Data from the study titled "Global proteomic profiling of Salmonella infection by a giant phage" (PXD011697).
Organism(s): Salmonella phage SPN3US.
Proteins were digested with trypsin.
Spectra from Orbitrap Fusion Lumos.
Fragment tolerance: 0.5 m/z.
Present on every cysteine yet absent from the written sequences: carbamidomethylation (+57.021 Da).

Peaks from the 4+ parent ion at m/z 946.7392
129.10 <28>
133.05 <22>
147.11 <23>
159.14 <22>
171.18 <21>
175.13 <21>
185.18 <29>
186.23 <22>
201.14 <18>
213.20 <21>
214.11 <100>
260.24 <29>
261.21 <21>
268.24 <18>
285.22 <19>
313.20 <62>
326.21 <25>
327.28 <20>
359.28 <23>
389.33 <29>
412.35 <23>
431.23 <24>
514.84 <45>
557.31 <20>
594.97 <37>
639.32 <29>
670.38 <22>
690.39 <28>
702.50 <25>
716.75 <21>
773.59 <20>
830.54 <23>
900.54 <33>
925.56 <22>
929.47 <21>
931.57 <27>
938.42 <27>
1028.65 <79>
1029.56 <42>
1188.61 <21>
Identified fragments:
| m/z | ion |
|---|---|
| 147.11 | y1 +K |
| 260.24 | y2 +L |
| 359.28 | y3 +V |
| 702.50 | y6 +TEI |
| 830.54 | y7 +Q |
| 931.57 | y8 +T |
| 1028.65 | y9 +P |
| 514.84 | y9 2+ |
| 1188.61 | y10 +C |
| 594.97 | y10 2+ |
| 214.11 | b2 +[+42.0106]-GN |
| 313.20 | b3 +V |
| 412.35 | b4 +V |
| 639.32 | b6 +NL |
| 129.10 | y1-H2O |
| 285.22 | a3 |
| 1029.56 | y9 M+1 |
What it could be:
  [+42.0106]-GNVVNLSLGFSHPVDHQLPAGITAECPTQTEIVLK, 40%
  anything else, 60%
Measured neutral mass: 3782.928 Da